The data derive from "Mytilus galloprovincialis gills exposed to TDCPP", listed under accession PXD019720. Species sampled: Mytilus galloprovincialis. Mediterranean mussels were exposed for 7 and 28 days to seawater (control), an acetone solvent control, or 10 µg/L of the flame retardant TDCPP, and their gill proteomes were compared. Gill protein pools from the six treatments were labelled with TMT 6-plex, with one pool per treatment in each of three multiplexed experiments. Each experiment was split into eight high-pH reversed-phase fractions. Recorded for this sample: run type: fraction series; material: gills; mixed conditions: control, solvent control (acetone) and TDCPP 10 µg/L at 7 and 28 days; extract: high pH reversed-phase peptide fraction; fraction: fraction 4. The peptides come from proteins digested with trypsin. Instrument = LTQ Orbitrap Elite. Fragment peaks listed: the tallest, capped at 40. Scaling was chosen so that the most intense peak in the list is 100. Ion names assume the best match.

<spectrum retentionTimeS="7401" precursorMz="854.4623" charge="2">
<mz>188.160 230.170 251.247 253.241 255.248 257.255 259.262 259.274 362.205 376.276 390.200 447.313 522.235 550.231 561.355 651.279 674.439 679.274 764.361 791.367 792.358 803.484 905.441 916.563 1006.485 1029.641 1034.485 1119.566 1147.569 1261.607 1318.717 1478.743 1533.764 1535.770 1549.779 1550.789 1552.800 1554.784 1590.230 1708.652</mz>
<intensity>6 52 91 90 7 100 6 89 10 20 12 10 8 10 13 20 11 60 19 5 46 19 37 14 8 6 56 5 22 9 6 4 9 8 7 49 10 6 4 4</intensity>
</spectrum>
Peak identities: [(376.276, "y1"), (447.313, "y2"), (561.355, "y3"), (674.439, "y4"), (803.484, "y5"), (916.563, "y6"), (1029.641, "y7"), (1318.717, "y9"), (390.200, "b1"), (550.231, "b2"), (679.274, "b3"), (792.358, "b4"), (905.441, "b5"), (1034.485, "b6"), (1147.569, "b7"), (1261.607, "b8"), (362.205, "a1"), (522.235, "a2"), (651.279, "a3"), (764.361, "a4"), (1006.485, "a6"), (1119.566, "a7"), (230.170, "tag ion")]
Proposed sequence: [TMT6plex]-C[Carbamidomethyl]C[Carbamidomethyl]EIIELNAK[TMT6plex] (99%)
Precursor error: -0.0 ppm | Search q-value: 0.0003 | Source protein: Mitochondria-eating protein (MGAL_10B062351, A0A8B6E895) | Species: Mytilus galloprovincialis | Neutral mass: 1706.910 Da | Residues whose order the peaks leave open: none